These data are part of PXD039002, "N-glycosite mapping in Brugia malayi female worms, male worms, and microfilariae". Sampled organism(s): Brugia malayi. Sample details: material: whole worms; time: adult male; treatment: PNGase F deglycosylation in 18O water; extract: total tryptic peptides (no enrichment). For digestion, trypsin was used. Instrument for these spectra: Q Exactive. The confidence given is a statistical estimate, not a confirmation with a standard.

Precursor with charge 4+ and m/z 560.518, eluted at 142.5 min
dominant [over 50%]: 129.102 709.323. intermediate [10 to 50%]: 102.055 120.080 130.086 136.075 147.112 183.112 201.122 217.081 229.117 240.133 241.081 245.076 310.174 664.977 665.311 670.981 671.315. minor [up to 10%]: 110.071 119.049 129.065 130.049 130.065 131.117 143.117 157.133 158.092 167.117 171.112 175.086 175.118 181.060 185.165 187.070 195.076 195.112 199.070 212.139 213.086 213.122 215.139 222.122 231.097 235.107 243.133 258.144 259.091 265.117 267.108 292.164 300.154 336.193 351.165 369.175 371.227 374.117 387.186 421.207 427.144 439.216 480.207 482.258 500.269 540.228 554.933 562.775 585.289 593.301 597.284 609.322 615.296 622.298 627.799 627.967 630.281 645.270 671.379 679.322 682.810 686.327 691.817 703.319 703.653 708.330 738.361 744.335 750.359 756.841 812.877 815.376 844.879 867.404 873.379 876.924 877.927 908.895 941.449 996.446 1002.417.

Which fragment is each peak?
147.112 -> y1 | 310.174 -> y2 | 439.216 -> y3 | 609.322 -> y5 | 738.361 -> y6 | 867.404 -> y7 | 996.446 -> y8 | 562.775 -> y9²⁺ | 691.817 -> y11²⁺ | 812.877 -> y13²⁺ | 876.924 -> y14²⁺ | 941.449 -> y15²⁺ | 627.967 -> y15³⁺ | 670.981 -> y16³⁺ | 709.323 -> y17³⁺ | 229.117 -> b2 | 615.296 -> b5 | 622.298 -> b10²⁺ | 129.102 -> y1-H2O | 130.086 -> y1-NH3 | 292.164 -> y2-H2O | 421.207 -> y3-H2O | 682.810 -> y11-H2O²⁺ | 597.284 -> b5-H2O | 201.122 -> a2 | 300.154 -> internal-EGL | 369.175 -> internal-EEK-H2O | 371.227 -> internal-EKL | 374.117 -> internal-DEE | 387.186 -> internal-EEK | 500.269 -> internal-EEKL | 102.055 -> imm. E | 136.075 -> imm. Y | 671.315 -> y16³⁺+i

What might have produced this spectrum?
LDEEKLEEEKEEEGLEYK
P(correct): 99%

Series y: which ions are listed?
y1, y2, y3, y5, y6, y7, y8, y9, y11, y13, y14, y15, y16 and y17.